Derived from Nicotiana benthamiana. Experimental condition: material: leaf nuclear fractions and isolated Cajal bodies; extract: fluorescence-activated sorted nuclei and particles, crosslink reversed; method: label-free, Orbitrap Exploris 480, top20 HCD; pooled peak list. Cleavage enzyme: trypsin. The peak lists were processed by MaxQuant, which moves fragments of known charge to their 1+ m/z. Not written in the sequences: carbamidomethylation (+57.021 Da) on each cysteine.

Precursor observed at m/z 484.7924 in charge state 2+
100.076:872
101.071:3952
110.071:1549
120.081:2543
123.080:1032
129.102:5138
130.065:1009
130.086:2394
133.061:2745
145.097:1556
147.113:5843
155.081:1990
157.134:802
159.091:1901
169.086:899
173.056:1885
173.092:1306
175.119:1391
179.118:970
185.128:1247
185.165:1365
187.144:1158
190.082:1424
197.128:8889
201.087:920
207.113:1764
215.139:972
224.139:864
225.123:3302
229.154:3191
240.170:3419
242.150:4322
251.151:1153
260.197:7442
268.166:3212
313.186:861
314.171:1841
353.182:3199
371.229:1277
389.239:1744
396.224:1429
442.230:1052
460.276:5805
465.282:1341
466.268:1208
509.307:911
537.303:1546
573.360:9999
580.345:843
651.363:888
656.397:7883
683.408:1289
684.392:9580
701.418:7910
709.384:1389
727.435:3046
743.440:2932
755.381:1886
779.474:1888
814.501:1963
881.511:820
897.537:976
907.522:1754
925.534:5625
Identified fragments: Imm-Q (101.071), y1-H2O (129.102), y1-NH3 (130.086), y1 (147.113), b2 (155.081), int(LA-CO) (157.134), int(AE-CO) (173.092), int(T(-18.01)L-H2O) (179.118), int(LA) (185.128), int(T(-18.01)L) (197.128), int(AE) (201.087), a3 (240.170), int(LQ) (242.150), y2 (260.197), b3 (268.166), int(QLA) (313.186), int(LAE) (314.171), y3-H2O (371.229), y3 (389.239), b4 (396.224), int(QLAE) (442.230), y4 (460.276), b5 (509.307), y5 (573.360), b6 (580.345), y6-H2O (683.408), y6-NH3 (684.392), y6 (701.418), b7 (709.384), y7 (814.501), y8 (897.537)
Assignment: AT(-18.01)LQLAEIK [0.90]
Elemental formula: C44H77N11O13
Calculated mass: 967.5702 Da
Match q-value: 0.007
Order not fixed by the main ion series: none